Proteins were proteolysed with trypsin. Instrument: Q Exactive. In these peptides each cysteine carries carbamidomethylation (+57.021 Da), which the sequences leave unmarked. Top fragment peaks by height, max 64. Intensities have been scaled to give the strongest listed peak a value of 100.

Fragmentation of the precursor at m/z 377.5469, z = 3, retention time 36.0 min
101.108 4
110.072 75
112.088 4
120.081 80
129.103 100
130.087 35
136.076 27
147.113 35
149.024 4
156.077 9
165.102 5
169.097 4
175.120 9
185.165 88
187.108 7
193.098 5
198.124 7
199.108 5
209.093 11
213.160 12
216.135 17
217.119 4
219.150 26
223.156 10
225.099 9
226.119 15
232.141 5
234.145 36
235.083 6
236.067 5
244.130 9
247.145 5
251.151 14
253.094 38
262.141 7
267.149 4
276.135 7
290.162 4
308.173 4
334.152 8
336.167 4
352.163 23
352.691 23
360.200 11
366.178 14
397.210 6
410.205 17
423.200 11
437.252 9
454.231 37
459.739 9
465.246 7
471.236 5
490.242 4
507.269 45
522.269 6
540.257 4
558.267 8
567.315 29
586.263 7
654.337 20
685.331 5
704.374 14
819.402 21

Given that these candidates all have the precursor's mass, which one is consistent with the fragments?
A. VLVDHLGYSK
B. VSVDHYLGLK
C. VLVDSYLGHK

Answer: A
Matching the b and y ions to the spectrum gives 12 for A, 2 for B and 7 for C.

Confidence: 99%
Peak assignments: 101.108 [immonium K], 110.072 [immonium H], 129.103 [y1-H2O], 130.087 [y1-NH3], 136.076 [immonium Y], 147.113 [y1], 185.165 [a2], 199.108 [y3++], 213.160 [b2], 216.135 [y2-H2O], 217.119 [y2-NH3], 223.156 [int. HL-CO], 225.099 [int. DH-CO], 234.145 [y2], 251.151 [int. HL], 253.094 [int. DH], 308.173 [int. HLG], 352.163 [int. VDH], 352.691 [y6++], 366.178 [int. DHL], 397.210 [y3], 410.205 [y7++], 423.200 [int. DHLG], 454.231 [y4], 459.739 [y8++], 465.246 [int. LVDH], 471.236 [int. HLGY], 567.315 [y5], 704.374 [y6], 819.402 [y7]